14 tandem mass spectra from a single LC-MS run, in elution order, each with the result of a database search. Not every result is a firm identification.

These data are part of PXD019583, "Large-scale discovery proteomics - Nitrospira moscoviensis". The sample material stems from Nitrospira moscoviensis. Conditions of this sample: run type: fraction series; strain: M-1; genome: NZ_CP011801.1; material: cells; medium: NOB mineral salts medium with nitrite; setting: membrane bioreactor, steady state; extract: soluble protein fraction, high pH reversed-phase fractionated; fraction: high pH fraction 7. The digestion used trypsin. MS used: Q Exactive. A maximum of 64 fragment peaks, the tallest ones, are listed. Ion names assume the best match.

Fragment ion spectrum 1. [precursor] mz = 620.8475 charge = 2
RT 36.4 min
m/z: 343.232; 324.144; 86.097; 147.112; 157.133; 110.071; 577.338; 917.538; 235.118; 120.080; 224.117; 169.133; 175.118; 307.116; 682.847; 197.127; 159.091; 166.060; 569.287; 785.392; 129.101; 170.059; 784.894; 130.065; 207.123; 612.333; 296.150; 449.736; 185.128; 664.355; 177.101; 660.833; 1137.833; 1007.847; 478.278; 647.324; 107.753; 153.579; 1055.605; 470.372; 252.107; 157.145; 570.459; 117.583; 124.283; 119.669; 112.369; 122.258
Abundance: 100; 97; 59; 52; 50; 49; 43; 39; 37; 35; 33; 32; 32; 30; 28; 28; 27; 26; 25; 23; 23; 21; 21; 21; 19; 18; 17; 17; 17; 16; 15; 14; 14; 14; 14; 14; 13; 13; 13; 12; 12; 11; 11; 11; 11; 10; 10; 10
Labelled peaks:
  86.097 immonium L/I
  110.071 immonium H
  129.101 y1-H2O
  147.112 y1
  159.091 immonium W
  169.133 internal PV-CO
  197.127 internal PV
  207.123 internal PH-CO
  235.118 internal PH
  252.107 internal HN
  296.150 a2
  324.144 b2
  343.232 y3
  449.736 b7²⁺
  478.278 internal HNLL
  577.338 y5
  612.333 precursor-NH3²⁺
  647.324 b5-NH3
  664.355 b5
ID: WHNLLPHPVK, probability 90%
PTMs: none
Elemental formula: C60H89N17O12
Mass error: -5.8 ppm
Stretches of unproven order: W1-H2, N3-L5, P6-H7, P8-V9

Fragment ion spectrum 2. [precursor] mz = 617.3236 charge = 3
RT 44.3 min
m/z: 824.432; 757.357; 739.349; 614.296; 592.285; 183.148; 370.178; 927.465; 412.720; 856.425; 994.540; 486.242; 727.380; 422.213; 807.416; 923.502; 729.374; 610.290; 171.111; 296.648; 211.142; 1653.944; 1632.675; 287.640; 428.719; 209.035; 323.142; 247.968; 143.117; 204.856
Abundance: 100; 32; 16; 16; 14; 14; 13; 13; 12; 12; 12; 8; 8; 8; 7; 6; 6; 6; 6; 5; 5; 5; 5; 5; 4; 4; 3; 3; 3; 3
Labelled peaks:
  143.117 internal VA-CO
  171.111 internal VA
  183.148 internal PL-CO
  211.142 internal PL
  296.648 b6-H2O²⁺
  323.142 b3
  370.178 b7-H2O²⁺
  412.720 y7²⁺
  422.213 b4
  428.719 b8²⁺
  486.242 y4
  592.285 b6-H2O
  610.290 b6
  614.296 y5
  727.380 y6
  739.349 b7-H2O
  757.357 b7
  807.416 y7-NH3
  824.432 y7
  856.425 b8
  923.502 y8
  927.465 b9
  994.540 y9
ID: HANVTSFVAVPLQSHSR, probability 99%
PTMs: none
Elemental formula: C81H128N26O24
Mass error: -5.7 ppm
Stretches of unproven order: H1-N3, T5-S6, S14-R17

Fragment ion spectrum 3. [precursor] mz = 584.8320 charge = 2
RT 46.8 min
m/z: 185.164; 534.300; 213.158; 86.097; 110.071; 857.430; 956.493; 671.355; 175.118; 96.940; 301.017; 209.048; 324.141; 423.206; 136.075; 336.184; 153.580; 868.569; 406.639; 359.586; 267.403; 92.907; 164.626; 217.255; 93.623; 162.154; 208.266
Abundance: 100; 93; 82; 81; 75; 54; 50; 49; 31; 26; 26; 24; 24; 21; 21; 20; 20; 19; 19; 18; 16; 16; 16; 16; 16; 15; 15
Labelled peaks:
  86.097 immonium L/I
  110.071 immonium H
  136.075 immonium Y
  175.118 y1
  185.164 a2
  213.158 b2
  324.141 internal WH
  336.184 y5²⁺
  534.300 y4
  671.355 y5
  857.430 y6
  956.493 y7
ID: LVVWHPYVR, probability 99%
PTMs: none
Elemental formula: C58H85N15O11
Mass error: -5.0 ppm
Stretches of unproven order: L1-V2, P6-V8

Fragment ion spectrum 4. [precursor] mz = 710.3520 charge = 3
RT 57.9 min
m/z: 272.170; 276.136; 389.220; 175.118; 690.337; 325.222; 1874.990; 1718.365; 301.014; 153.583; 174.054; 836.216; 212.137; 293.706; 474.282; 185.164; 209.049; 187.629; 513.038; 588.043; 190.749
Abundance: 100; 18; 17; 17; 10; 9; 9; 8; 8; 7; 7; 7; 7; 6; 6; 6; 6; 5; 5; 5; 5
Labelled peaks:
  175.118 y1
  212.137 b2-CH4SO
  272.170 y2
  276.136 b2
  325.222 b3-CH4SO
  389.220 b3
ID: M[+15.9949]KLPIFLDNHSTTPMDPR, probability 60%; or none of these, probability 40%

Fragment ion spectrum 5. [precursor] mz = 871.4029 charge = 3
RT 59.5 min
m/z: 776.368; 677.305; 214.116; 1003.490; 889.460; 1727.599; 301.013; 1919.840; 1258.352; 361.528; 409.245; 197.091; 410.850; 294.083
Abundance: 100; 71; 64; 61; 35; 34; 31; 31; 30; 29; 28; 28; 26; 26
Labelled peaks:
  197.091 b2-NH3
  214.116 b2
  677.305 y6
  776.368 y7
  889.460 y8
  1003.490 y9
ID: VNPEGKYDQEYTNANIVEQGMGR, probability 60%; or none of these, probability 40%

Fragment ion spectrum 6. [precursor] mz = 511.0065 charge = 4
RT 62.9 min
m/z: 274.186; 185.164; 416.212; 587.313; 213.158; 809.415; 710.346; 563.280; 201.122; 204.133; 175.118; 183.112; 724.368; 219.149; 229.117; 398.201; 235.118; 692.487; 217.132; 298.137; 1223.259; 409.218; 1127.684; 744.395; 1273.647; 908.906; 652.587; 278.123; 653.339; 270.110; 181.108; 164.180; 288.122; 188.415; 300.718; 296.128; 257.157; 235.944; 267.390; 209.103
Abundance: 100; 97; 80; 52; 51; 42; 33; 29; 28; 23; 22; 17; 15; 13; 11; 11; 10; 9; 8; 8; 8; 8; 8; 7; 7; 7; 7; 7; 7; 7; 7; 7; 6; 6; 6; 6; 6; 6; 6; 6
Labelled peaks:
  175.118 y1
  201.122 a2
  229.117 b2
  257.157 y2-NH3
  274.186 y2
  409.218 internal LSAH
  587.313 y5
  724.368 y6
ID: LDLSAHPFTTSFHPTDVR, probability 90%
PTMs: none
Elemental formula: C92H137N25O28
Mass error: -4.7 ppm
Stretches of unproven order: L1-D2, L3-F12, P14-D16
Probably co-isolated: VIVFFPDGK (2+), giving y2 204.133, b2 213.158, y4 416.212, y5 563.280, y6 710.346, y7 809.415

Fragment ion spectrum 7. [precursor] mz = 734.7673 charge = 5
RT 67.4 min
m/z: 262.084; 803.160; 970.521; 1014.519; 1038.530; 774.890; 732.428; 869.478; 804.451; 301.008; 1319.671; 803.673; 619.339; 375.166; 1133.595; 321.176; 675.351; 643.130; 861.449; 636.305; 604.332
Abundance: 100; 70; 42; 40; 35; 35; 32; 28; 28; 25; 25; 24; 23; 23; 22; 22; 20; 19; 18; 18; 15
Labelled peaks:
  262.084 b2
  321.176 y3
  375.166 b3
  619.339 y6
  732.428 y7
  869.478 y8
  970.521 y9
  1133.595 y10
  1319.671 y11
ID: NM[+15.9949]LSPAANFQARPTKNDHIEVWYTHLNLASSK, probability 90%
PTMs: oxidation on M2
Elemental formula: C162H249N47O49S
Mass error: -4.3 ppm
Stretches of unproven order: N1-M2, S4-V21, N27-A29, S30-K32

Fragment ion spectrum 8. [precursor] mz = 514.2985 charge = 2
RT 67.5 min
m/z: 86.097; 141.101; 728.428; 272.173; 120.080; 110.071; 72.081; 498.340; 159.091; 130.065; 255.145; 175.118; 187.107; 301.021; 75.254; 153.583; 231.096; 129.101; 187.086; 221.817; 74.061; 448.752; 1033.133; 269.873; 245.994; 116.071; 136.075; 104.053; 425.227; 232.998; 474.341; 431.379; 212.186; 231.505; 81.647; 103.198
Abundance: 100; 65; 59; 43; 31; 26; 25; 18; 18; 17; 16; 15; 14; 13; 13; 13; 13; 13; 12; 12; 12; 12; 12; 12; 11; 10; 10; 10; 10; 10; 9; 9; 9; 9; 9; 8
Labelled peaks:
  74.061 immonium T
  86.097 immonium L/I
  159.091 immonium W
  175.118 y1
  231.096 internal TE
  255.145 y2-NH3
  272.173 y2
  448.752 y7-H2O²⁺
  498.340 y4
  728.428 y6
ID: LWTEILPR, probability 98%
PTMs: none
Elemental formula: C49H78N12O12
Mass error: -3.7 ppm
Stretches of unproven order: L1-W2, T3-E4

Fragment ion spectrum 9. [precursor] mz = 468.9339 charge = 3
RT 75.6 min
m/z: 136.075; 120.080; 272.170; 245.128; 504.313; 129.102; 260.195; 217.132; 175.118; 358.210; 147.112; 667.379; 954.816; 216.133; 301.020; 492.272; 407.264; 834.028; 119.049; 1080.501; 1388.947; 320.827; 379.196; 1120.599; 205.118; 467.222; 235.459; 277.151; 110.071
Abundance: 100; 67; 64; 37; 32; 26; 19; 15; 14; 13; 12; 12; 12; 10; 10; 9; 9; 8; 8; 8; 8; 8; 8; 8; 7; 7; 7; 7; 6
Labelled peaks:
  120.080 immonium F
  129.102 y1-H2O
  136.075 immonium Y
  147.112 y1
  216.133 b2
  217.132 internal PF-CO
  245.128 internal PF
  260.195 y2
  277.151 internal YI
  358.210 internal PFL
  379.196 b3
  407.264 y3
  492.272 b4
  504.313 y4
  667.379 y5
ID: SKYIFVYPFLK, probability 99%
PTMs: none
Elemental formula: C73H105N13O15
Mass error: -3.9 ppm
Stretches of unproven order: S1-K2, F5-V6

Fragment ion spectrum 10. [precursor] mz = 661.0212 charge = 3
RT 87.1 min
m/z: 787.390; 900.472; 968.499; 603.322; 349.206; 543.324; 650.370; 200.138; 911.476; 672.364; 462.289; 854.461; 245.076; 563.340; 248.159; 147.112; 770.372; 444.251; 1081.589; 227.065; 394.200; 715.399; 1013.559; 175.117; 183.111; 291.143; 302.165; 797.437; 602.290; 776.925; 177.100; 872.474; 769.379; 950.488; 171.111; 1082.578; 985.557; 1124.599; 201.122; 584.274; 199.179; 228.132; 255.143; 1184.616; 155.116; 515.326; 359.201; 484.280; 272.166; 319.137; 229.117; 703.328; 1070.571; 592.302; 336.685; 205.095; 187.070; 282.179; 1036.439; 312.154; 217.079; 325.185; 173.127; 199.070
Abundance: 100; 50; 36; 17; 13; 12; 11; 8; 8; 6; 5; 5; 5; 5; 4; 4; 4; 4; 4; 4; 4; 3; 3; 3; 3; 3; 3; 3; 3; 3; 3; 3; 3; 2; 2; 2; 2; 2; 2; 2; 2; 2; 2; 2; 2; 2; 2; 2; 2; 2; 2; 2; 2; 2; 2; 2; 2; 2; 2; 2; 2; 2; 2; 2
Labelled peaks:
  147.112 y1
  171.111 internal IG
  173.127 internal IS-CO
  177.100 internal GF-CO
  183.111 internal IS-H2O
  201.122 internal IS
  205.095 internal GF
  217.079 internal ED-CO
  227.065 internal ED-H2O
  228.132 internal IGG
  229.117 internal VE
  245.076 internal ED
  248.159 y2
  272.166 b5²⁺
  319.137 internal GGGF
  336.685 b6²⁺
  349.206 y3
  394.200 b7²⁺
  444.251 b4
  462.289 y4
  515.326 a5
  543.324 b5
  563.340 y5
  650.370 y6
  672.364 b6
  769.379 b7-H2O
  770.372 b7-NH3
  787.390 b7
  797.437 y7
  854.461 y8
  872.474 a8
  900.472 b8
  911.476 y9
  950.488 y10-H2O
  968.499 y10
  985.557 a9
  1013.559 b9
  1070.571 b10
  1081.589 y11
  1184.616 b12
ID: RISSVEDLIGGGFSTLTTK, probability 99%
PTMs: none
Elemental formula: C86H145N23O30
Mass error: -5.5 ppm
Stretches of unproven order: R1-S4

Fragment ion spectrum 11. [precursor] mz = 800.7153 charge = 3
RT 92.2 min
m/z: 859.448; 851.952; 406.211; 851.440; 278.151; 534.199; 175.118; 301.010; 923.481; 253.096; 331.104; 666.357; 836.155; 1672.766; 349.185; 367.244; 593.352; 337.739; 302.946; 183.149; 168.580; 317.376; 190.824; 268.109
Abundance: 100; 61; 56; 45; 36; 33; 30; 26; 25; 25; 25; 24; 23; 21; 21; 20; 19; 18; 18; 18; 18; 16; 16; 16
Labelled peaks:
  278.151 y2
  349.185 y3
  367.244 internal PLR
  406.211 y4
  666.357 y6
  859.448 y16²⁺
  923.481 y9
ID: ADYWM[+15.9949]PLRPESDGSLFLGAMK, probability 90%
PTMs: oxidation on M5
Elemental formula: C108H162N26O32S2
Mass error: -2.0 ppm
Stretches of unproven order: A1-M5, P6-D12, G13-L15, F16-L17, M20-K21

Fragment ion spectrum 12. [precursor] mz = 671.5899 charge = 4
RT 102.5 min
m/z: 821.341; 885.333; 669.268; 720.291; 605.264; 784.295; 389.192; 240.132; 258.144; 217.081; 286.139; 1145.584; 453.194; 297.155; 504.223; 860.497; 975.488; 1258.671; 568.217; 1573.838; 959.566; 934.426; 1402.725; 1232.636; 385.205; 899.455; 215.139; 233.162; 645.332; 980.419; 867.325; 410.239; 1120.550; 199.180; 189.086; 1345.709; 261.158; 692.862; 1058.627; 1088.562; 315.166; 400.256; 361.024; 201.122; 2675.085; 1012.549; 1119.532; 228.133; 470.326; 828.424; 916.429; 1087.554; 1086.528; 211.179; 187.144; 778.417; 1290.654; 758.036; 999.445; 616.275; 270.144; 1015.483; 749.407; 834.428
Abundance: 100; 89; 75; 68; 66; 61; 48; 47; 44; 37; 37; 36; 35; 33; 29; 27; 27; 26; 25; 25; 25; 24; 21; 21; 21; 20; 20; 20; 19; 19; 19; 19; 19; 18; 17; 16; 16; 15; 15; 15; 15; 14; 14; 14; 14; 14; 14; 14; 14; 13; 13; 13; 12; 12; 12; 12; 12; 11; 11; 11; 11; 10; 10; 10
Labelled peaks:
  228.133 b3
  240.132 internal IGS-H2O
  258.144 internal IGS
  297.155 b4-H2O
  315.166 b4
  389.192 y3-CH4SO
  410.239 b5-H2O
  453.194 y3
  504.223 y4-CH4SO
  568.217 y4
  645.332 b12²⁺
  669.268 y5
  692.862 b13-H2O²⁺
  749.407 b14-H2O²⁺
  778.417 b15-NH3²⁺
  784.295 y6
  821.341 y7-CH4SO
  867.325 y7-H2O
  885.333 y7
  934.426 y8-CH4SO
  980.419 y8-H2O
  1119.532 y19-H2O²⁺
  1402.725 b13
ID: GIGSLFVTNDREIIGILTDTDMM[+15.9949]R, probability 50%; or GIGSLFVTNDREIIGILTDTDM[+15.9949]MR, probability 40%
The site of the modification is ambiguous.

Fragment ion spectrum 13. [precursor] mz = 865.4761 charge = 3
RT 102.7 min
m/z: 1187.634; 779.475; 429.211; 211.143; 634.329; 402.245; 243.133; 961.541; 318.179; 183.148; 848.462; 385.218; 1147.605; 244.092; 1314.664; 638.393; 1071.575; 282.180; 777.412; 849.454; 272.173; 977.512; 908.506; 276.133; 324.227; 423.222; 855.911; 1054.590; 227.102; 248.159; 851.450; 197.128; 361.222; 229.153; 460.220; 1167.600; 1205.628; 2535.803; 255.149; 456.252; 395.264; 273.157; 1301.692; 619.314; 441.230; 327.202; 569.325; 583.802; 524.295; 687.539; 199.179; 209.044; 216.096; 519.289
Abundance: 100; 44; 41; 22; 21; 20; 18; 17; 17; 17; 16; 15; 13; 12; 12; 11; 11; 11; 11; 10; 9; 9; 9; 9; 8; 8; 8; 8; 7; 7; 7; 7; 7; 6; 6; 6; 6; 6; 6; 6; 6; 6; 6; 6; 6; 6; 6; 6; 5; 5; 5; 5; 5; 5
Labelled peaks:
  248.159 y2
  318.179 b3
  385.218 y3
  779.475 y7
  908.506 y8
  1054.590 b11
  1071.575 y9
  1314.664 y11
ID: IGFAPLLEGGVLLNEYEPALLHTK, probability 90%
PTMs: none
Elemental formula: C122H192N28O34
Mass error: -3.5 ppm
Stretches of unproven order: I1-F3, A4-V11, N14-E15, P18-L21, T23-K24

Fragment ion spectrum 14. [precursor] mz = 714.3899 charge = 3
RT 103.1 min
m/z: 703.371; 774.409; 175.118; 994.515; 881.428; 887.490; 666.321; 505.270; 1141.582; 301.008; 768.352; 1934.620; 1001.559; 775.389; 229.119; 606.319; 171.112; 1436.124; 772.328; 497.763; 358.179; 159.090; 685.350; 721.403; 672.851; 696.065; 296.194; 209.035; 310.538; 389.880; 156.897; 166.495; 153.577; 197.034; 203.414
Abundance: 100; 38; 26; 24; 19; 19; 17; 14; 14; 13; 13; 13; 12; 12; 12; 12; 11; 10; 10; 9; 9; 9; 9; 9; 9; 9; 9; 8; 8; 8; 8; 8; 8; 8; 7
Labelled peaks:
  171.112 internal GL
  175.118 y1
  229.119 internal LD
  505.270 y5
  606.319 y6
  685.350 y7-H2O
  703.371 y7
  768.352 b9
  774.409 y8
  881.428 b10
  887.490 y9
  994.515 b11
  1141.582 b12
ID: GPAAEGGLDLIFLLAPTSTAAR, probability 90%
PTMs: none
Elemental formula: C96H157N25O30
Mass error: -2.3 ppm
Stretches of unproven order: G1-D9, S18-A21